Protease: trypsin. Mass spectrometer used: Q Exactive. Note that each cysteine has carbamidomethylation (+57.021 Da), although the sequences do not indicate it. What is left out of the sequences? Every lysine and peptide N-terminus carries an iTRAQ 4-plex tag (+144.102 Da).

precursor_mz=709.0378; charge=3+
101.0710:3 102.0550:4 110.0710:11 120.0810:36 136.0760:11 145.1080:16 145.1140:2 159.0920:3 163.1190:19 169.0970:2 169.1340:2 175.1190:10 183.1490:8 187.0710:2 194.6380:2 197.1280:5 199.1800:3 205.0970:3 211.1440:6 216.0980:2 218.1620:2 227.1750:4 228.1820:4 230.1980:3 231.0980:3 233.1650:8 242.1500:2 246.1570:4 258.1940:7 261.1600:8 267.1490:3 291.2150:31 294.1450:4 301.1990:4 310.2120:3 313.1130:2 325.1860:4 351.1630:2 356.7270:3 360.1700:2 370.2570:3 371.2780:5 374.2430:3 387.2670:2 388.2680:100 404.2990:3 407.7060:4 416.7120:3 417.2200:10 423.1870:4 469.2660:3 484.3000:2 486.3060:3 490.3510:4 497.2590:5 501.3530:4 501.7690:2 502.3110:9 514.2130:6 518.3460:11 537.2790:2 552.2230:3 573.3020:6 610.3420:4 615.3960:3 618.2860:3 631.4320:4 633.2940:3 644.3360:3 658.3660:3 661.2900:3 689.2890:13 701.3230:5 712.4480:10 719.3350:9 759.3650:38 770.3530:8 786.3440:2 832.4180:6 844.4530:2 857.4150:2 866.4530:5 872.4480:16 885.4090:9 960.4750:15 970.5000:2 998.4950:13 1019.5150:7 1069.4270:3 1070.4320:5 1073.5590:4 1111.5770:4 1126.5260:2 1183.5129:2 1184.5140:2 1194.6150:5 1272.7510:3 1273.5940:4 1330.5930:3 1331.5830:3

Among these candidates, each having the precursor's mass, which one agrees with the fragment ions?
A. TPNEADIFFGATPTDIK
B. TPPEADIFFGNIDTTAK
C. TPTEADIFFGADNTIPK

Best fit: C
How many b and y ions match? 3 for A, 2 for B and 10 for C.

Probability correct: 99%
Ions assigned: 291.2150 is y(1); 388.2680 is y(2); 194.6380 is y(2)(2+); 501.3530 is y(3); 246.1570 is b(1); 573.3020 is b(4); 644.3360 is b(5); 759.3650 is b(6); 872.4480 is b(7); 1019.5150 is b(8); 370.2570 is y(2)-H2O; 218.1620 is a(1); 844.4530 is a(7); 514.2130 is PTEAD internal; 102.0550 is E immonium; 120.0810 is F immonium; 145.1080 is tag ion